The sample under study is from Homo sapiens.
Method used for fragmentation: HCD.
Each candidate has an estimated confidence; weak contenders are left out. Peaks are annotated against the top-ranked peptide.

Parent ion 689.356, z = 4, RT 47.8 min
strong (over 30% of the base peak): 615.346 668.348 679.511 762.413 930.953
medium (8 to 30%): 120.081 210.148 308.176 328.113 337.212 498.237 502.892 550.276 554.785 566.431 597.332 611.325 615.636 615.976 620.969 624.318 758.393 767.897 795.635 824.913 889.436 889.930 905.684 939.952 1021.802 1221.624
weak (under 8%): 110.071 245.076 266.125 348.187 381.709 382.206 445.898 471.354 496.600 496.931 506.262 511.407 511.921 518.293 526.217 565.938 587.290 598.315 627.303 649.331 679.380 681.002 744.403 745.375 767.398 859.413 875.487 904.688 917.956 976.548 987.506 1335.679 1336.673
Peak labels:
m/z 348.187: y3 +NSK
m/z 518.293: y5 +GI
m/z 615.346: y6 +P
m/z 308.176: y6++
m/z 762.413: y7 +F
m/z 381.709: y7++
m/z 875.487: y8 +L
m/z 976.548: y9 +T
m/z 266.125: b2 +HQ
m/z 498.237: b8++
m/z 554.785: b9++ +L
m/z 611.325: b10++ +I
m/z 1335.679: b11 +N
m/z 668.348: b11++
m/z 445.898: b11+++
m/z 767.398: b13++ +PT
m/z 824.913: b14++ +D
m/z 550.276: b14+++
m/z 889.436: b15++ +E
m/z 939.952: b16++ +T
m/z 597.332: y6-H2O
m/z 598.315: y6-NH3
m/z 744.403: y7-H2O
m/z 758.393: b13-H2O++
m/z 930.953: b16-H2O++
m/z 987.506: b17-H2O++
m/z 245.076: int(DE)
m/z 382.206: int(PGIN)
m/z 110.071: immonium H
m/z 120.081: immonium F
m/z 767.897: b13++ isotope
m/z 889.930: b15++ isotope
m/z 1336.673: b11 isotope
Interpretation: HQIDNHIHLINPTDETLFPGINSK at M+1
Chance of being right: 90%
Mods: none | Monoisotopic mass: 2752.3933 Da | Bond coverage: 13 of 23 | Observed mass: 2753.395 Da (M+1 peak) | Residues whose order the peaks leave open: H1-Q2, I3-H8, P12-T13, G20-I21, N22-K24